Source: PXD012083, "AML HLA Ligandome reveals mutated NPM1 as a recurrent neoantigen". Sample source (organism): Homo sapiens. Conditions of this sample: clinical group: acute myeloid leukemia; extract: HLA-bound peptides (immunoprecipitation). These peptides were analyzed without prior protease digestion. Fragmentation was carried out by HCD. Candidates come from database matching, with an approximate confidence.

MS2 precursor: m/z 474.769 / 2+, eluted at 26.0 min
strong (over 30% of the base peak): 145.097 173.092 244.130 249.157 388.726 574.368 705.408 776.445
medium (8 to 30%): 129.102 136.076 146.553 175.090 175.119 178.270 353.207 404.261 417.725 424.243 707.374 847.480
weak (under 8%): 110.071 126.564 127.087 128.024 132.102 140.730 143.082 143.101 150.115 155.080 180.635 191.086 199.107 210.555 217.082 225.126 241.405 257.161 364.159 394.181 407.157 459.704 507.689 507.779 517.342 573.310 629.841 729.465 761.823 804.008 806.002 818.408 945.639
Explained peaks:
mz,ion
175.119,y1 +R
404.261,y3 +KT
517.342,y4 +L
574.368,y5 +G
705.408,y6 +M
353.207,y6++
776.445,y7 +A
388.726,y7++
847.480,y8 +A
424.243,y8++
173.092,b2 +TA
244.130,b3 +A
155.080,b2-H2O
145.097,a2
143.082,int. AA
ID: TAAMGLKTR (99%)
Formula: C39H73N13O12S; Theoretical neutral mass: 947.5222 Da; Share of listed intensity explained: 64%; Cleavages seen: 7 of 8; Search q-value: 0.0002; Protein match: Sterol regulatory element-binding protein 2 (SREBF2, Q12772); Residues: 719-727; Protein's organism: Homo sapiens; Observed mass: 947.523 Da